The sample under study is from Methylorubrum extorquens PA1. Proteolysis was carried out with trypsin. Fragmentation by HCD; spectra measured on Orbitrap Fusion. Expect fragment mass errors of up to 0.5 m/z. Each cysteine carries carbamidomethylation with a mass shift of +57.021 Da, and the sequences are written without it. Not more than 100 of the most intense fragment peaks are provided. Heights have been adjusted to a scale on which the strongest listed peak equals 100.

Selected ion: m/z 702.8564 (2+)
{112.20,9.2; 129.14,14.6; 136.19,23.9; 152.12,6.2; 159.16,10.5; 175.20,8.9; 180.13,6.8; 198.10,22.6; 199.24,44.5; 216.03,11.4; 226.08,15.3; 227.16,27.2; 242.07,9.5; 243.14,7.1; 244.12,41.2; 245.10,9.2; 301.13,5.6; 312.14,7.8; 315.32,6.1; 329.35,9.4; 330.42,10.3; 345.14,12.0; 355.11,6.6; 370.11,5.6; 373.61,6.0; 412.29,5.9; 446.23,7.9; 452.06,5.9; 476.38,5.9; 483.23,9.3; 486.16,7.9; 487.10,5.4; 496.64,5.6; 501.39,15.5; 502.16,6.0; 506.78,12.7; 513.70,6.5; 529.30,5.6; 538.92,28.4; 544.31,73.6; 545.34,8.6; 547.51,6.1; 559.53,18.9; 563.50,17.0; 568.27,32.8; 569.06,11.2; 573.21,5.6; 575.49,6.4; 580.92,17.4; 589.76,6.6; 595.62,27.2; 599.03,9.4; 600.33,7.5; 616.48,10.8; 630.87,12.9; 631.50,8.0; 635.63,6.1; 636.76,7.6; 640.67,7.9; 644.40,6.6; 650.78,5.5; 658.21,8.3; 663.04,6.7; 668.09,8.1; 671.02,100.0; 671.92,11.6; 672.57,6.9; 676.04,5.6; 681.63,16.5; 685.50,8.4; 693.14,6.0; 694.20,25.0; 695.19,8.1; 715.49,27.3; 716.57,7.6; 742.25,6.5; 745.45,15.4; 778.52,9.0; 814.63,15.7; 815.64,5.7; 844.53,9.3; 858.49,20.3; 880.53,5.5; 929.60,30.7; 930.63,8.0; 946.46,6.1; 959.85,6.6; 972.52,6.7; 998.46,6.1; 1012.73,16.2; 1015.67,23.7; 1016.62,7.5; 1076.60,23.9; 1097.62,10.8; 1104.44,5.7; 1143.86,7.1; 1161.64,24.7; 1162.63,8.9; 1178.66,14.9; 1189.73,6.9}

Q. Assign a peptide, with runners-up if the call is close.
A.
1. GSALM(+15.99)ALEDKEPK | 99%

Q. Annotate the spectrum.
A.
129.14	y1-H2O+
198.10	b3-H2O+
216.03	b3+
244.12	y2+
329.35	b4+
476.38	b5+
501.39	y4+
529.30	b6-H2O+
538.92	y9++
595.62	y10++
616.48	y5+
630.87	y11++
694.20	prec-H2O++
745.45	y6+
858.49	y7+
929.60	y8+
930.63	y8+ iso1
1076.60	y9+
1161.64	b11+
1162.63	b11+ iso1
1189.73	y10+

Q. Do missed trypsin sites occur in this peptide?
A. 1 left uncut: after K10.

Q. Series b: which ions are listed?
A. b3, b4, b5 and b11.